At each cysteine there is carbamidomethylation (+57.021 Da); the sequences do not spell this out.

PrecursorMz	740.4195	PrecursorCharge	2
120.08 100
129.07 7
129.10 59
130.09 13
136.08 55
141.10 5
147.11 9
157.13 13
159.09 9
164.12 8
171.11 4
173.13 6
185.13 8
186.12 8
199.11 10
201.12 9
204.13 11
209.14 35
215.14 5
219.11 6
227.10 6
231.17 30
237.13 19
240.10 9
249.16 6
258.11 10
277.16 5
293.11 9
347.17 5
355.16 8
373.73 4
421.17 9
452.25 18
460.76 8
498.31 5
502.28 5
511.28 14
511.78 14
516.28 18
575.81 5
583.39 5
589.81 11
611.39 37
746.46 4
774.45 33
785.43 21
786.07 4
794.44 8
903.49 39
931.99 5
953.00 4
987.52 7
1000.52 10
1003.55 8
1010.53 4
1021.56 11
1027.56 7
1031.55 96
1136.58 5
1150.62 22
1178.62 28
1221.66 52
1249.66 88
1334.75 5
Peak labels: 120.08 [imm(F)], 136.08 [imm(Y)], 157.13 [int(AI-CO)], 185.13 [int(AI)], 219.11 [int(FA)], 231.17 [y2], 240.10 [int(EQ-H2O)], 249.16 [int(LY-CO)], 258.11 [int(EQ)], 277.16 [int(LY)], 293.11 [int(YE)], 347.17 [int(QFA)], 421.17 [int(YEQ)], 452.25 [b7 2+], 498.31 [b4], 516.28 [b8 2+], 583.39 [a5], 589.81 [b9 2+], 611.39 [b5], 746.46 [a6], 774.45 [b6], 903.49 [b7], 1003.55 [a8], 1031.55 [b8], 1150.62 [a9], 1178.62 [b9], 1221.66 [a10], 1249.66 [b10]
Best match: VRELLYEQFAIV
Est. probability: 90%
Mods: none; Monoisotopic mass: 1478.8133 Da; Precursor mass error: +7.5 ppm; Backbone bonds with an ion: 7 of 11; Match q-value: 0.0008; Measured neutral mass: 1478.824 Da

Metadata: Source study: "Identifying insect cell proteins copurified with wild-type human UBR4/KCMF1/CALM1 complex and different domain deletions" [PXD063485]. The sample was prepared from Trichoplusia ni. Conditions of this sample: strain: High Five cells; material: purified recombinant human UBR4/KCMF1/CALM1 complex with copurified insect proteins; extract: HisTrap affinity and size-exclusion purification. Protein digestion was performed with trypsin. The instrument in this experiment was Orbitrap Exploris 480; ions were fragmented by HCD.